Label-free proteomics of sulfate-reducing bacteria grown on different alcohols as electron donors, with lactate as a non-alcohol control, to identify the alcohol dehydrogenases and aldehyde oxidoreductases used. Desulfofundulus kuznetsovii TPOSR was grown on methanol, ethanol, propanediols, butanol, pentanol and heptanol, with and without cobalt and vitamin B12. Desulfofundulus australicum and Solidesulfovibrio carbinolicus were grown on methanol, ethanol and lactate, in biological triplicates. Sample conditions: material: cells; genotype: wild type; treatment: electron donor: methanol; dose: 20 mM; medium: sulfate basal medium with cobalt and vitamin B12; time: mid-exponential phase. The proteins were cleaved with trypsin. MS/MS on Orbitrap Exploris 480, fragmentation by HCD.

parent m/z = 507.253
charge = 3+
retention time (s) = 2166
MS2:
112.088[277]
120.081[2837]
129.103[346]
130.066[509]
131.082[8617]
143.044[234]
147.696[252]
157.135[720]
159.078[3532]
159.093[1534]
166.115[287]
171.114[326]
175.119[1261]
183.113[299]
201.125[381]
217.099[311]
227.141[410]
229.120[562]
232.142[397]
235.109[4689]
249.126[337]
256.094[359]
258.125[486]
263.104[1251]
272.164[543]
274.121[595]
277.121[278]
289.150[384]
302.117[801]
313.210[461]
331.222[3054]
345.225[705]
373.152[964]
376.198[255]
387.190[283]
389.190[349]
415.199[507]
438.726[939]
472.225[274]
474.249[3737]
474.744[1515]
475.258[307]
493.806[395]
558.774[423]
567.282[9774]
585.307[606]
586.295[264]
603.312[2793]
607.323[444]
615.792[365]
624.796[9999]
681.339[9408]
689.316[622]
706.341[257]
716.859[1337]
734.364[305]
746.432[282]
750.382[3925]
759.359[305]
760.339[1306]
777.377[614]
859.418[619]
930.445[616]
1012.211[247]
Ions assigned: 175.119 (y1 +R) | 331.222 (y2 +R) | 166.115 (y2^2) | 289.150 (y4^2 +MD) | 706.341 (y5 +E) | 777.377 (y6 +A) | 389.190 (y6^2) | 438.726 (y7^2 +V) | 474.249 (y8^2 +A) | 567.282 (y9^2 +W) | 624.796 (y10^2 +D) | 681.339 (y11^2 +L) | 716.859 (y12^2 +A) | 159.078 (b2 +SA) | 272.164 (b3 +L) | 387.190 (b4 +D) | 313.210 (y2-H2O) | 689.316 (y5-NH3) | 759.359 (y6-H2O) | 760.339 (y6-NH3) | 859.418 (y7-NH3) | 930.445 (y8-NH3) | 558.774 (y9-NH3^2) | 615.792 (y10-H2O^2) | 131.082 (a2) | 171.114 (int AV) | 201.125 (int LD-CO) | 229.120 (int LD) | 258.125 (int WA) | 274.121 (int DW-CO) | 302.117 (int DW) | 373.152 (int DWA) | 415.199 (int LDW) | 472.225 (int DWAV) | 112.088 (R-NH3 immonium) | 159.093 (W immonium)
First choice: SALDWAVAEMDRR
Match probability: 99%
Runners-up: none in contention
Modified residues: none
Formula: C64H102N20O21S
Intensity explained: 72%
Protein match: Cell division protein FtsK (C3Y92_11550, A0A4P6HL10)
Location: 541-553